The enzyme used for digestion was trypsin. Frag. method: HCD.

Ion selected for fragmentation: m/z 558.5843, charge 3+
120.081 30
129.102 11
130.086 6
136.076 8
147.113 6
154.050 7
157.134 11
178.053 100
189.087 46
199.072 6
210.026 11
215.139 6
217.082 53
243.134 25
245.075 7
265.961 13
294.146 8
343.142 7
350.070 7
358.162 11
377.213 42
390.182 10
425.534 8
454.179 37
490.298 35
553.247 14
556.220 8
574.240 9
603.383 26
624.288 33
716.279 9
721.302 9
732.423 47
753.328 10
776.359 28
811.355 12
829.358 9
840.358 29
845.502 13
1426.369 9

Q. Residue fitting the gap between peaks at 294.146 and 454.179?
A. gap=160.033; residue=cysteine (C) with carbamidomethylation; residue mass=160.031

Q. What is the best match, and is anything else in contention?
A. SELEDFLSEAVC(cam)M(ox)K [firm, 99%]

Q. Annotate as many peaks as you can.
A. 217.082: b2 | 189.087: a2 | 454.179: y3 | 624.288: y5 | 120.081: F immonium | 840.358: y7 | 776.359: y7-CH4SO | 553.247: y4 | 129.102: y1-H2O | 358.162: internal-LED | 390.182: y3-CH4SO | 753.328: y6 | 721.302: b6 | 574.240: b5 | 294.146: y2 | 556.220: b5-H2O | 147.113: y1 | 130.086: y1-NH3 | 199.072: b2-H2O

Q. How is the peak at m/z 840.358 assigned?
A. You are looking at y7 at m/z 840.358, which corresponds to the last 7 residues (SEAVCMK), charge 1+.

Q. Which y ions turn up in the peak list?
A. y1, y2, y3, y4, y5, y6 and y7.

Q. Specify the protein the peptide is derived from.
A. Tyrosine-protein kinase receptor UFO (AXL, P30530), residues 577 to 590.

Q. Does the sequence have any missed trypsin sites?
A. There are none.